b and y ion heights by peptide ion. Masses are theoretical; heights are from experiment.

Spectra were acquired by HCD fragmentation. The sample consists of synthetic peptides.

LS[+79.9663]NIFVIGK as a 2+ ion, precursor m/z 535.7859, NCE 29
(147.1128,190) "y1"
(204.1343,669) "y2"
(281.0897,100) "b2"
(317.2183,679) "y3"
(395.1326,50) "b3"
(416.2867,549) "y4"
(563.3552,999) "y5"
(676.4392,250) "y6"
(790.4822,280) "y7"
(957.4805,210) "y8"

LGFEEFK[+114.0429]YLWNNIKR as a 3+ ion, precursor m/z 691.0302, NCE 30
(171.1128,150) "b2"
(175.1190,170) "y1"
(303.2139,80) "y2"
(318.1812,100) "b3"
(322.6956,30) "y5^2"
(415.7352,170) "y6^2"
(416.2980,50) "y3"
(447.2238,80) "b4"
(472.2773,70) "y7^2"
(530.3409,120) "y4"
(553.8089,130) "y8^2"
(576.2664,50) "b5"
(621.3137,10) "b9^2"
(644.3839,410) "y5"
(674.8779,210) "y9^2"
(723.3348,30) "b6"
(748.4120,360) "y10^2"
(812.9333,470) "y11^2"
(830.4631,619) "y6"
(877.4547,549) "y12^2"
(943.5472,250) "y7"
(950.9888,340) "y13^2"
(965.4727,60) "b7"
(979.4996,999) "y14^2"
(1106.6106,280) "y8"
(1128.5360,90) "b8"
(1241.6201,40) "b9"
(1348.7484,30) "y9"
(1495.8169,20) "y10"

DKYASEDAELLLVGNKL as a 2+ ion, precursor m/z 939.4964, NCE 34
(132.1019,62) "y1"
(244.1292,958) "b2"
(260.1969,812) "y2"
(374.2398,250) "y3"
(407.1925,978) "b3"
(431.2613,999) "y4"
(478.2296,520) "b4"
(530.3297,728) "y5"
(565.2617,146) "b5"
(643.4138,562) "y6"
(694.3043,125) "b6"
(756.4978,270) "y7"
(869.5818,166) "y8"
(880.3683,83) "b8"
(1009.4109,270) "b9"
(1184.6885,104) "y11"
(1235.5790,229) "b11"
(1400.7632,125) "y13"

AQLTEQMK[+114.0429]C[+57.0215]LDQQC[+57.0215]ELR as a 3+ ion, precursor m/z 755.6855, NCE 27
(175.1190,240) "y1"
(200.1030,999) "b2"
(288.2030,130) "y2"
(313.1870,230) "b3"
(414.2347,50) "b4"
(417.2456,110) "y3"
(577.2762,340) "y4"
(611.2712,110) "y9^2"
(671.3359,50) "b6"
(705.3348,280) "y5"
(732.3401,340) "y10^2"
(797.8604,200) "y11^2"
(802.3763,70) "b7"
(833.3934,350) "y6"
(861.8896,130) "y12^2"
(926.4109,230) "y13^2"
(948.4203,529) "y7"
(976.9348,579) "y14^2"
(1033.4768,719) "y15^2"
(1044.5143,70) "b8"
(1061.5044,250) "y8"
(1221.5350,470) "y9"
(1463.6730,110) "y10"

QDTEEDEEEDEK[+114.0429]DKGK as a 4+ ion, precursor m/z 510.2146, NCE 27
(147.1128,20) "y1"
(204.1343,80) "y2"
(244.0928,80) "b2"
(332.2292,110) "y3"
(345.1405,70) "b3"
(345.2007,30) "y5^2"
(397.8544,10) "y9^3"
(409.7220,80) "y6^2"
(440.8687,10) "y10^3"
(447.2562,60) "y4"
(467.2354,360) "y7^2"
(474.1831,350) "b4"
(479.2110,70) "y11^3"
(531.7567,809) "y8^2"
(596.2780,999) "y9^2"
(598.9219,20) "y14^3"
(603.2256,220) "b5"
(631.2486,20) "b15^3"
(660.7993,470) "y10^2"
(689.3940,40) "y5"
(718.3128,390) "y11^2"
(782.8341,110) "y12^2"
(818.4366,40) "y6"
(847.2952,90) "b7"
(933.4636,40) "y7"
(976.3378,20) "b8"
(1062.5062,20) "y8"

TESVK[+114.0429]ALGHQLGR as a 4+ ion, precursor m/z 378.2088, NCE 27
(175.1190,90) "y1"
(231.0975,440) "b2"
(232.1404,120) "y2"
(305.6746,270) "y5^2"
(318.1296,120) "b3"
(334.1854,589) "y6^2"
(345.2245,230) "y3"
(365.2123,100) "y9^3"
(390.7274,470) "y7^2"
(398.2352,90) "y10^3"
(426.2459,999) "y8^2"
(427.2458,180) "y11^3"
(473.2831,490) "y4"
(547.3149,310) "y9^2"
(596.8491,30) "y10^2"
(610.3420,100) "y5"
(667.3634,420) "y6"
(668.3544,100) "b12^2"
(780.4475,130) "y7"
(851.4846,90) "y8"

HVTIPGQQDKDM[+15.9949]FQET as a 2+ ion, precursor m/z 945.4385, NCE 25
(237.1346,829) "b2"
(338.1823,340) "b3"
(377.1667,40) "y3"
(451.2664,909) "b4"
(524.2351,40) "y4"
(671.2705,40) "y5"
(683.8246,40) "b12^2"
(720.3090,110) "y12^2"
(733.3992,80) "b7"
(757.3588,30) "b13^2"
(821.3881,150) "b14^2"
(827.3749,30) "y14^2"
(861.4577,50) "b8"
(876.9091,90) "y15^2"
(885.9094,490) "b15^2"
(914.3924,120) "y7"
(976.4847,60) "b9"
(1029.4193,50) "y8"
(1104.5796,60) "b10"
(1157.4779,50) "y9"
(1219.6066,40) "b11"
(1342.5580,40) "y11"
(1439.6107,999) "y12"
(1513.7104,40) "b13"
(1552.6948,70) "y13"
(1653.7424,240) "y14"

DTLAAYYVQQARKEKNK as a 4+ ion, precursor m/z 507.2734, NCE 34
(147.1128,135) "y1"
(217.0819,370) "b2"
(261.1557,168) "y2"
(330.1660,79) "b3"
(389.2507,67) "y3"
(401.2031,79) "b4"
(410.2422,34) "y10^3"
(437.2669,56) "y7^2"
(464.5966,56) "y11^3"
(472.2402,67) "b5"
(501.2962,191) "y8^2"
(518.2933,34) "y4"
(518.9511,123) "y12^3"
(542.6301,56) "y13^3"
(565.3254,528) "y9^2"
(614.8597,887) "y10^2"
(635.3035,22) "b6"
(646.3882,22) "y5"
(696.3913,999) "y11^2"
(777.9230,561) "y12^2"
(802.4894,22) "y6"
(813.4415,550) "y13^2"
(848.9601,247) "y14^2"
(873.5265,56) "y7"
(1001.5851,45) "y8"
(1129.6437,34) "y9"

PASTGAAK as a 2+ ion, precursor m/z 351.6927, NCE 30
(147.1128,190) "y1"
(169.0972,260) "b2"
(218.1499,150) "y2"
(256.1292,70) "b3"
(289.1870,50) "y3"
(346.2085,110) "y4"
(414.1983,30) "b5"
(447.2562,120) "y5"
(485.2354,50) "b6"
(534.2882,759) "y6"
(556.2725,20) "b7"
(605.3253,999) "y7"

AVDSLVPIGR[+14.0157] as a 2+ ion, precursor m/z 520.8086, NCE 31
(171.1128,220) "b2"
(189.1346,30) "y1"
(246.1561,20) "y2"
(286.1397,100) "b3"
(373.1718,80) "b4"
(456.2929,999) "y4"
(486.2558,120) "b5"
(555.3613,529) "y5"
(585.3243,20) "b6"
(668.4454,140) "y6"
(755.4774,220) "y7"
(852.4825,40) "b9"
(870.5043,589) "y8"

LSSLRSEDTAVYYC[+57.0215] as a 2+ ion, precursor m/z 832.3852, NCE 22
(179.0485,579) "y1"
(342.1118,999) "y2"
(505.1751,619) "y3"
(530.7671,70) "b10^2"
(557.3406,20) "b5"
(580.3013,210) "b11^2"
(604.2436,80) "y4"
(661.8329,330) "b12^2"
(675.2807,30) "y5"
(743.3646,150) "b13^2"
(773.4152,20) "b7"
(776.3284,20) "y6"
(888.4421,40) "b8"
(989.4898,40) "b9"
(1060.5270,140) "b10"
(1159.5953,739) "b11"
(1322.6587,509) "b12"
(1485.7220,140) "b13"

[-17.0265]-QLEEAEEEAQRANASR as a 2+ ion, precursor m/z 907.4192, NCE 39
(175.1190,999) "y1"
(225.1234,609) "b2"
(262.1510,200) "y2"
(333.1881,210) "y3"
(354.1660,999) "b3"
(437.2361,589) "y8^2"
(447.2310,260) "y4"
(483.2086,759) "b4"
(501.7574,460) "y9^2"
(518.2681,559) "y5"
(554.2457,370) "b5"
(566.2787,420) "y10^2"
(630.8000,70) "y11^2"
(648.7888,20) "b11^2"
(666.3185,410) "y12^2"
(674.3693,20) "y6"
(683.2883,120) "b6"
(730.8398,220) "y13^2"
(795.3611,40) "y14^2"
(802.4278,20) "y7"
(812.3309,40) "b7"
(873.4650,30) "y8"
(941.3735,10) "b8"
(1002.5075,20) "y9"
(1131.5502,20) "y10"
(1260.5928,10) "y11"
(1296.5702,90) "b11"
(1331.6299,10) "y12"
(1367.6074,10) "b12"
(1481.6503,60) "b13"
(1552.6874,20) "b14"
(1639.7195,40) "b15"

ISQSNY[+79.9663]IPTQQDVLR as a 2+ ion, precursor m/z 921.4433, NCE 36
(175.1190,60) "y1"
(288.2030,30) "y2"
(387.2714,100) "y3"
(416.2140,10) "b4"
(502.2984,40) "y4"
(630.3569,40) "y5"
(758.4155,30) "y6"
(773.2866,30) "b6"
(859.4632,30) "y7"
(956.5160,999) "y8"
(1069.6000,170) "y9"
(1312.6296,40) "y10"
(1426.6726,20) "y11"
(1513.7046,30) "y12"